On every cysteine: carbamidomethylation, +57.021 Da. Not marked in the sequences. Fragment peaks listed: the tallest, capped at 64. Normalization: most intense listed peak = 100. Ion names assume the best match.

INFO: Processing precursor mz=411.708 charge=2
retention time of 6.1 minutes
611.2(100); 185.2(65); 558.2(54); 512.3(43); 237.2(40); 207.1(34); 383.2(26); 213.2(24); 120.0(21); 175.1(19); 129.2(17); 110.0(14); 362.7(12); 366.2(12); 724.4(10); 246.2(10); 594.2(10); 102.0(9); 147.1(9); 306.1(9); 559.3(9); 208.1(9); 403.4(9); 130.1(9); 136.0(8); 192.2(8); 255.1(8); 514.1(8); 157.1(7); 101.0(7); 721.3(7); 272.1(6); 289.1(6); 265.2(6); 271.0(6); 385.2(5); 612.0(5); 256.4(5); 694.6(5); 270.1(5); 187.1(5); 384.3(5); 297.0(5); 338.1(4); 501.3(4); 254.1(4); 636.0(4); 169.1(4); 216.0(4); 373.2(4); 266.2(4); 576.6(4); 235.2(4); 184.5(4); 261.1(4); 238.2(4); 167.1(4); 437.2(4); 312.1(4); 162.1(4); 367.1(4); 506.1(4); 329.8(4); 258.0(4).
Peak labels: immonium Y at 136.0, y1-H2O at 157.1, y1 at 175.1, a2 at 237.2, y2-NH3 at 255.1, b2 at 265.2, y2 at 272.1, y3 at 373.2, y4 at 501.3, y5 at 558.2, y5 isotope at 559.3, y6 at 721.3
Leading candidate: TYGQTPR [0.99]
PTMs: none
Monoisotopic mass: 821.4032 Da
Explained intensity: 22%
Species: Homo sapiens
Residues the ladder does not order: none

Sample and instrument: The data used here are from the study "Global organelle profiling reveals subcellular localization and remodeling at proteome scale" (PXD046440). The study covers Homo sapiens and Human coronavirus OC43. Experimental condition: strain: HEK293; material: cells. Enzyme: trypsin. Spectra from Orbitrap Fusion Lumos, fragmentation method HCD. Fragment tolerance: 0.5 m/z.